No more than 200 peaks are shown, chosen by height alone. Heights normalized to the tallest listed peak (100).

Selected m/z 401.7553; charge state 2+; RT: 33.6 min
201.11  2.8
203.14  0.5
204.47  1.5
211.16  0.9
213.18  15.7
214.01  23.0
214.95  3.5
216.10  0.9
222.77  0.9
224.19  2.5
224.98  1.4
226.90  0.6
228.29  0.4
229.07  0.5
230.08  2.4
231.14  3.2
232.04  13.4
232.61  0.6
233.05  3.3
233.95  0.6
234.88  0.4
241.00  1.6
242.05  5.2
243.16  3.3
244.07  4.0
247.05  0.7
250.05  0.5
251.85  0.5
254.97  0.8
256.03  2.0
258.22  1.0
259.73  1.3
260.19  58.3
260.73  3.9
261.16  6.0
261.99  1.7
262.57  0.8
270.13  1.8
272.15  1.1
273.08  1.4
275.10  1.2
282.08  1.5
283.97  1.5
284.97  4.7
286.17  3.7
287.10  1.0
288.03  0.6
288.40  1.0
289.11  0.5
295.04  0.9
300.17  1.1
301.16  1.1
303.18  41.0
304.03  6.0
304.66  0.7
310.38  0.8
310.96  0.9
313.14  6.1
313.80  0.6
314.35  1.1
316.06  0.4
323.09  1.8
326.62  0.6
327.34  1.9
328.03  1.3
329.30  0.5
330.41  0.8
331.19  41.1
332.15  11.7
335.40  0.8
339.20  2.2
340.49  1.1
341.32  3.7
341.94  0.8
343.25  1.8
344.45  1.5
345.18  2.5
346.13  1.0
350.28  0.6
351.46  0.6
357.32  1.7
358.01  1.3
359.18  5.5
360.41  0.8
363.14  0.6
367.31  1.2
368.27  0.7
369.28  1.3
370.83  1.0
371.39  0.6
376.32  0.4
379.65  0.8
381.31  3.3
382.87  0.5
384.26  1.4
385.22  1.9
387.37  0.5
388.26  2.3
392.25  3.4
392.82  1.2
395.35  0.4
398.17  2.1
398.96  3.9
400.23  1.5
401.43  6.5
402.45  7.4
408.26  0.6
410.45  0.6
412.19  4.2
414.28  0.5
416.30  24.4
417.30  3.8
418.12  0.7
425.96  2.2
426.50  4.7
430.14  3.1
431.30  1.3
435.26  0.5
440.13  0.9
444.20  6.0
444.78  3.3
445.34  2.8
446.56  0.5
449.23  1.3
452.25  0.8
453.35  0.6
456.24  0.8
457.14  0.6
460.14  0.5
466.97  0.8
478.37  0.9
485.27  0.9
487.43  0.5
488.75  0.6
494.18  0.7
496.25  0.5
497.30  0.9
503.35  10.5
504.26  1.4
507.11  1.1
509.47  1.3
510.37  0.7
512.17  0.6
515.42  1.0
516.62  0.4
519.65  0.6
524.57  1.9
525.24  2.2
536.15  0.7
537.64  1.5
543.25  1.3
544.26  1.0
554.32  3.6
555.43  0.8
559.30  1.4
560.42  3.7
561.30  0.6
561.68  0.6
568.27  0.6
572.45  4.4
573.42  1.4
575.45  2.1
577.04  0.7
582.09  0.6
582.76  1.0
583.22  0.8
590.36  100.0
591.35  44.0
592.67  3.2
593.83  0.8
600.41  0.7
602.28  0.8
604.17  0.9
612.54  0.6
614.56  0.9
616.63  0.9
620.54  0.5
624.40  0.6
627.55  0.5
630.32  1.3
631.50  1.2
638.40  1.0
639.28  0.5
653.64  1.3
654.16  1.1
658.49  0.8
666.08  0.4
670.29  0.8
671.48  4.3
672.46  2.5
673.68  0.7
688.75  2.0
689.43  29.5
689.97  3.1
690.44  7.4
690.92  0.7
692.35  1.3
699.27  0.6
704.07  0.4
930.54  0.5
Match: LVSSGVLK
How sure: fair, 70%
Could also be: LVSSGVIK [speculative, 30%]
The I/L forms fit the peaks equally well.
Labelled peaks under the best match: b2 (213.18), y2 (260.19), y3-H2O (341.32), y7 2+ (345.18), y4 (416.30), y4 M+1 (417.30), b5 (444.20), y5 (503.35), y5 M+1 (504.26), b6-H2O (525.24), y6 (590.36), y6 M+1 (591.35), y7-H2O (671.48), y7 (689.43)

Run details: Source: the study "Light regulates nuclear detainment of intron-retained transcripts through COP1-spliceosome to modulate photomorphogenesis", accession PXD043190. The origin of the sample is Arabidopsis thaliana. Proteins were digested with trypsin. Peptides were fragmented with HCD and the spectra were recorded on Orbitrap Fusion. Fragments were measured at unit resolution, so match them within 0.5 m/z.